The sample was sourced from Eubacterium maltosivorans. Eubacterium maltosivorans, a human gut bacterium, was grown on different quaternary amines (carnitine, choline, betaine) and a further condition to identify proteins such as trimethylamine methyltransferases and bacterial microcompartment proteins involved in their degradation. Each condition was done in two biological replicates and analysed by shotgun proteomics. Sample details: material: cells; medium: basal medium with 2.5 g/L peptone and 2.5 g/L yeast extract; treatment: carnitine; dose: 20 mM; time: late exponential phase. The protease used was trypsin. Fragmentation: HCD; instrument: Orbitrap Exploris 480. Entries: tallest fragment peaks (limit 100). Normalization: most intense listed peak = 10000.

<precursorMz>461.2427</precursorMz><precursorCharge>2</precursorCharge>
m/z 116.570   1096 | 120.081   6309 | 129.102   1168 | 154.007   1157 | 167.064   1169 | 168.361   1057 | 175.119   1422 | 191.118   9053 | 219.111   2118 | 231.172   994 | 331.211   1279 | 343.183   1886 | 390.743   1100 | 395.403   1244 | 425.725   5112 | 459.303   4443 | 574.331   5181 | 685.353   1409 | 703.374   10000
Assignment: AFEDKGVR 99%
Molecular formula: C40H64N12O13
Calculated mass: 920.4716 Da
Mass error: -0.8 ppm
Intensity explained: 82%
Organism: Eubacterium maltosivorans
Neutral mass: 920.471 Da
Stretches of unproven order: G6-V7
Marked peaks: 120.081 (imm F); 175.119 (y1); 191.118 (a2); 219.111 (b2); 331.211 (y3); 343.183 (y6-H2O^2); 425.725 (y7^2); 459.303 (y4); 574.331 (y5); 703.374 (y6)